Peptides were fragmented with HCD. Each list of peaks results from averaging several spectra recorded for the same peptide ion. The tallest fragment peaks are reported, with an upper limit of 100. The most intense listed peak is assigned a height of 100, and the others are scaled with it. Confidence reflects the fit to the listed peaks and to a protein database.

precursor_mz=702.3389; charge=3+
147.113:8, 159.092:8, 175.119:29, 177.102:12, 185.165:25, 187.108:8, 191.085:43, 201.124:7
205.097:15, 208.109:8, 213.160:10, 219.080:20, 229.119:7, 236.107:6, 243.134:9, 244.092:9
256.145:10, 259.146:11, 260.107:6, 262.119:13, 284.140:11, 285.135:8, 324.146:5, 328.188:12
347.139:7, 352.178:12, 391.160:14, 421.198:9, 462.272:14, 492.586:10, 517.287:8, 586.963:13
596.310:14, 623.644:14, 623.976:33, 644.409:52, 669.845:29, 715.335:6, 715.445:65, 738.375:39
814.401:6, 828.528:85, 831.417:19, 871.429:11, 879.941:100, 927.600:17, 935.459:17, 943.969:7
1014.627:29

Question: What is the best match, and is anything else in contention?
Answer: SMQPWHFFVIEGEGRER
Match probability: 99%
Runners-up: none found

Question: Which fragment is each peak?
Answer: imm(W) = 159.092 | y1 = 175.119 | internal VI-28 = 185.165 | a2 = 191.085 | internal VI = 213.160 | b2 = 219.080 | internal IE = 243.134 | internal GEG = 244.092 | internal PW-28 = 256.145 | y4^2 = 259.146 | internal MQ = 260.107 | internal PW = 284.140 | internal HF = 285.135 | internal WH = 324.146 | b3 = 347.139 | y6^2 = 352.178 | internal PWH = 421.198 | y4 = 517.287 | y14^3 = 586.963 | y10^2 = 596.310 | y11^2 = 669.845 | internal PWHFF = 715.335 | y12^2 = 738.375 | internal PWHFFV = 814.401 | y13^2 = 831.417 | y14-17^2 = 871.429 | y14^2 = 879.941 | y15-17^2 = 935.459 | y15^2 = 943.969